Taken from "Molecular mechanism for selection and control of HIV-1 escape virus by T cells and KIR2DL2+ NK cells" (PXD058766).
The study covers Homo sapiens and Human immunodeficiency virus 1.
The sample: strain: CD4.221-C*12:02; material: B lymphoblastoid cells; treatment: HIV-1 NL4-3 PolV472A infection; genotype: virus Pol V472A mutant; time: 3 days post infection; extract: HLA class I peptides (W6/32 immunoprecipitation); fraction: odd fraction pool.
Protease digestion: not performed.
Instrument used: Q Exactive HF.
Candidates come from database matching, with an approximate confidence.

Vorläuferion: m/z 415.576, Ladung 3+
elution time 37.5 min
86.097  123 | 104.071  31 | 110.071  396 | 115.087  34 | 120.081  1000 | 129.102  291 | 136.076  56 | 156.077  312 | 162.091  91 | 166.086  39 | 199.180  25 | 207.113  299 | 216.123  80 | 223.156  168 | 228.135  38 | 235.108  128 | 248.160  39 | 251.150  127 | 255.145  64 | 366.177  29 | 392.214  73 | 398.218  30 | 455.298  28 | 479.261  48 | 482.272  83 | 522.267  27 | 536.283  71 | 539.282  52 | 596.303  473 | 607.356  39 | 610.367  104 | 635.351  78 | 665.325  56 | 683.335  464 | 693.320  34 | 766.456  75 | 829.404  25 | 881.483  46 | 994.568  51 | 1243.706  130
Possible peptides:
- HIIDGVKVQVH (99%)
Mods: none
Formula: C56H93N17O15
Theoretical neutral mass: 1243.7037 Da
Matched intensity: 34%
Bonds covered: 8 of 10
Species: Homo sapiens
Measured neutral mass: 1243.706 Da
Peak labels:
86.097  123 = immonium L/I | 104.071  31 = n/a | 110.071  396 = immonium H | 115.087  34 = n/a | 120.081  1000 = n/a | 129.102  291 = n/a | 136.076  56 = n/a | 156.077  312 = y1+ | 162.091  91 = n/a | 166.086  39 = n/a | 199.180  25 = n/a | 207.113  299 = n/a | 216.123  80 = n/a | 223.156  168 = a2+ | 228.135  38 = n/a | 235.108  128 = n/a | 248.160  39 = n/a | 251.150  127 = b2+ | 255.145  64 = y2+ | 366.177  29 = y3-NH3+ | 392.214  73 = n/a | 398.218  30 = n/a | 455.298  28 = internal VKVQ | 479.261  48 = b4+ | 482.272  83 = y4+ | 522.267  27 = n/a | 536.283  71 = b5+ | 539.282  52 = n/a | 596.303  473 = n/a | 607.356  39 = a6+ | 610.367  104 = y5+ | 635.351  78 = b6+ | 665.325  56 = n/a | 683.335  464 = n/a | 693.320  34 = n/a | 766.456  75 = y7+ | 829.404  25 = n/a | 881.483  46 = y8+ | 994.568  51 = y9+ | 1243.706  130 = n/a